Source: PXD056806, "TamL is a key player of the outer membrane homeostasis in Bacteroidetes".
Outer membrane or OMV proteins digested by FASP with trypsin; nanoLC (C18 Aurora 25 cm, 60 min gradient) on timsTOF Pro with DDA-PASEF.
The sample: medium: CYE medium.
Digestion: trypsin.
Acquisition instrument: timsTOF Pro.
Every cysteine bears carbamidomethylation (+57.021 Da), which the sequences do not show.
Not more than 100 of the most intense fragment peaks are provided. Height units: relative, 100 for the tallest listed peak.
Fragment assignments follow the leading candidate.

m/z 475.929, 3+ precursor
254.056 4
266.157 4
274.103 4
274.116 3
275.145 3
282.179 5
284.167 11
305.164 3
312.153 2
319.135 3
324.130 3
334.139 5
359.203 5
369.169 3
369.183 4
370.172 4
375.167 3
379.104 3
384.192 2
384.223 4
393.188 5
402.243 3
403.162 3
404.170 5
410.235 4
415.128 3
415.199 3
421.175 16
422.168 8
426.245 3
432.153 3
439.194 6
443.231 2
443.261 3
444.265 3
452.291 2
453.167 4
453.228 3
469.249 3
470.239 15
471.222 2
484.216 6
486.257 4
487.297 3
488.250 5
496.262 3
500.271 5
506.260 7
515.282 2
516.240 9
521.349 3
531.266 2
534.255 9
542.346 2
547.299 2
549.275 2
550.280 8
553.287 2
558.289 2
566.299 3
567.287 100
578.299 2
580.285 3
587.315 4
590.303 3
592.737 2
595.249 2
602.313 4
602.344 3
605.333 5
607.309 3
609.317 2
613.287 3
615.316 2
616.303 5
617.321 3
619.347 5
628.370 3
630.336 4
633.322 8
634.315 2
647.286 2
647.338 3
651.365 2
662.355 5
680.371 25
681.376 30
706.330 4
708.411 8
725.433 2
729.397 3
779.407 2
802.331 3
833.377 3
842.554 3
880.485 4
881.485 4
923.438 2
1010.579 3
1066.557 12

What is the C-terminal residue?
The residue is lysine (K).

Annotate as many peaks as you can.
274.10: internal GES; 275.15: y5-18^2+; 284.17: y2; 324.13: internal GEH; 334.14: internal FGE; 470.24: y4; 496.26: y9-18^2+; 549.28: y5-18; 567.29: y5; 607.31: y11^2+; 615.32: b6-18; 633.32: b6; 662.36: y6-18; 680.37: y6; 880.49: y8; 881.49: y8 isotope; 1066.56: y10

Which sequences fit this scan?
* VIFGESILPGEHK, confident

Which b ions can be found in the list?
b6.

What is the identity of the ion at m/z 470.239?
The m/z 470.239 peak is y4, meaning the last 4 residues (GEHK), charge 1+.

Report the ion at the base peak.
The ion at m/z 567.287 is y5, corresponding to the last 5 residues (PGEHK), charge 1+.